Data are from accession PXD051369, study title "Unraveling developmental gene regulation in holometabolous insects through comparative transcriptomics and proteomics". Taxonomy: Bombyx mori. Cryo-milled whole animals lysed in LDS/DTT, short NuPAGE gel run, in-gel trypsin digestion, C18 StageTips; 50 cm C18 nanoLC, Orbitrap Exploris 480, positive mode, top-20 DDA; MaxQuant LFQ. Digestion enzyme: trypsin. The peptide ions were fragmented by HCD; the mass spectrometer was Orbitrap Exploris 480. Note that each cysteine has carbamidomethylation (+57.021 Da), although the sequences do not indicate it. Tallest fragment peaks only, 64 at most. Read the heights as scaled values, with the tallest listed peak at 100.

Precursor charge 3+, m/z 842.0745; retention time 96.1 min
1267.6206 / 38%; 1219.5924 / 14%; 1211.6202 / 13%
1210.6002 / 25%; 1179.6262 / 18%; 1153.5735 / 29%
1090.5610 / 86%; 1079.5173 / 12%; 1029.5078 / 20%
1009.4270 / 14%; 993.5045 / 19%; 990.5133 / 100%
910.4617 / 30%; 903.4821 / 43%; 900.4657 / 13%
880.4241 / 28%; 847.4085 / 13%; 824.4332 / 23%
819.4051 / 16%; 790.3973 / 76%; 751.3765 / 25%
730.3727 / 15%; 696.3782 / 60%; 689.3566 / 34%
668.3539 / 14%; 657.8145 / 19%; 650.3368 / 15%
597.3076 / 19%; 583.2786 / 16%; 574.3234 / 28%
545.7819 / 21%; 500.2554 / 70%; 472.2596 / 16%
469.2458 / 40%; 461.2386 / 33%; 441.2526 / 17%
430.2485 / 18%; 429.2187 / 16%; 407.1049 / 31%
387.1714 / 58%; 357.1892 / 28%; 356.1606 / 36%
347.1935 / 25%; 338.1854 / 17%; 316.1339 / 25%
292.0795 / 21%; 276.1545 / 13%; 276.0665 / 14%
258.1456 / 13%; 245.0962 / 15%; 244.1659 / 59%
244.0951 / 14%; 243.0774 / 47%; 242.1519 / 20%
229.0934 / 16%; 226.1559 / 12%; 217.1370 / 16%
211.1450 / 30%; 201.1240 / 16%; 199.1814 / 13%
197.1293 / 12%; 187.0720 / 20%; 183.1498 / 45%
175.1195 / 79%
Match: IPM[Oxidation]AAPVFGENNGGYSLTDLNAEK (confident)
Modifications: oxidation on M3; Formula: C110H170N28O38S; Monoisotopic mass: 2523.1952 Da; Precursor error: +2.6 ppm; Share of listed intensity explained: 49%; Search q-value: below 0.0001; Residues whose order the peaks leave open: I1-P2, M3-A4, F8-G9, T18-D19, E23-K24
Ion assignments: a2 (183.1498) | internal GE (187.0720) | internal PV (197.1293) | internal SL (201.1240) | b2 (211.1450) | internal NN (229.0934) | internal EN (244.0951) | internal PM[Oxidation] (245.0962) | y2-H2O (258.1456) | y2 (276.1545) | internal PM[Oxidation]A (316.1339) | y3 (347.1935) | internal PM[Oxidation]AA (387.1714) | b4 (429.2187) | y4 (461.2386) | a5 (472.2596) | b5 (500.2554) | y5 (574.3234) | b6 (597.3076) | b7 (696.3782) | y7 (790.3973) | b9 (900.4657) | y8 (903.4821) | y9 (990.5133) | b10 (1029.5078) | y10 (1153.5735) | y11 (1210.6002) | y12 (1267.6206)